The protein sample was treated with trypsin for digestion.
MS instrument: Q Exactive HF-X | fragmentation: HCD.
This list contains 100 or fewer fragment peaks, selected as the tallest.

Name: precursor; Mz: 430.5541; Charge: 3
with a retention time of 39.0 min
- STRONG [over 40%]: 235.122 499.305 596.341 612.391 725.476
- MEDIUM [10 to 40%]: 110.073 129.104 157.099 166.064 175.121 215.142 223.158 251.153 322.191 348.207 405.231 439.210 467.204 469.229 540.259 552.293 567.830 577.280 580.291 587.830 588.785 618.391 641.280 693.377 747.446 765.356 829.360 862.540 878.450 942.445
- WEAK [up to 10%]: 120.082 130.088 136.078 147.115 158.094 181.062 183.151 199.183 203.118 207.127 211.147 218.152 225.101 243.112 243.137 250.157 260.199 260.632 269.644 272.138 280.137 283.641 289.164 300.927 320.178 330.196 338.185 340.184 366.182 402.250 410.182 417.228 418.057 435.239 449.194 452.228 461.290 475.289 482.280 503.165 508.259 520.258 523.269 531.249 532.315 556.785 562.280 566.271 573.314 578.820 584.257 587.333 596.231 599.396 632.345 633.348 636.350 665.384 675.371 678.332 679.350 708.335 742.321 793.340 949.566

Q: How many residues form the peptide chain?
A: 11 residues.

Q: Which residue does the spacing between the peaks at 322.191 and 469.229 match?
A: The two peaks differ by 147.038; this matches methionine (M) with oxidation, residue mass 147.035.

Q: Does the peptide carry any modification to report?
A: Yes, modified as follows: oxidation on M9.

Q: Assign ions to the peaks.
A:
y1 +R: 175.121
y2 +F: 322.191
y3 +M(ox): 469.229
y4 +D: 584.257
y5 +G: 641.280
y6 +T: 742.321
y7 +S: 829.360
y8 +I: 942.445
y9++ +H: 540.259
y10++ +P: 588.785
b2 +IP: 211.147
b3 +H: 348.207
b4 +I: 461.290
y1-NH3: 158.094
y3-CH4SO: 405.231
y4-CH4SO: 520.258
y5-CH4SO: 577.280
y6-CH4SO: 678.332
y8-CH4SO: 878.450
y9-CH4SO++: 508.259
y9-H2O++: 531.249
y10-CH4SO++: 556.785
b3-H2O: 330.196
a2: 183.151
imm H: 110.073
imm F: 120.082

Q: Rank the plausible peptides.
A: IPHISTGDM(ox)FR
Probability correct: 99%
Probable second peptide in the scan: VGANSHLLPINR, 3+, precursor 430.92. Ions: b2 157.099, y2 289.164, y3 402.250, y4 499.305, y5 612.391, y6 725.476, y7 862.540, y8 949.566